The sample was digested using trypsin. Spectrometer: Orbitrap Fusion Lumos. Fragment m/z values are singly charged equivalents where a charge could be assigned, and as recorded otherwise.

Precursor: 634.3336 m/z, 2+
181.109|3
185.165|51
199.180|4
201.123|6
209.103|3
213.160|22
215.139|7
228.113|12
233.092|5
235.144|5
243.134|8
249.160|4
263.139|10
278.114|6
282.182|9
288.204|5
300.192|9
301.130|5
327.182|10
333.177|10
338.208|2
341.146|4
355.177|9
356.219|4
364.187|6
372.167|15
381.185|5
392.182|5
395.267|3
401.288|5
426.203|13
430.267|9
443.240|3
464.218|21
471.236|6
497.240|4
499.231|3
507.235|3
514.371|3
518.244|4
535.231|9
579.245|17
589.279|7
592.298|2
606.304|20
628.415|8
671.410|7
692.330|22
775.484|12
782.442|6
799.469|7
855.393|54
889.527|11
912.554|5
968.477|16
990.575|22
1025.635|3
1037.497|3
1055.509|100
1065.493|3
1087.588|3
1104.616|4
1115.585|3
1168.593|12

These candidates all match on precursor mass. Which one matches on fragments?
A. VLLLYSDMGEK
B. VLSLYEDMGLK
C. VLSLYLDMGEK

VLSLYLDMGEK, listed as C. b and y ions matched: 6 for A, 7 for B and 10 for C.

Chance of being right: 99%
Peak assignments: y9 at 1055.51; y7 at 855.39; a2 at 185.17; b2 at 213.16; y6 at 692.33; y4 at 464.22; y5 at 579.25; y8 at 968.48; y10 at 1168.59; y3 at 333.18; b3-H2O at 282.18; b3 at 300.19; b6-H2O at 671.41; internal SLY at 364.19; internal LS at 201.12; internal YLD at 392.18; y9-H2O at 1037.50; b4-H2O at 395.27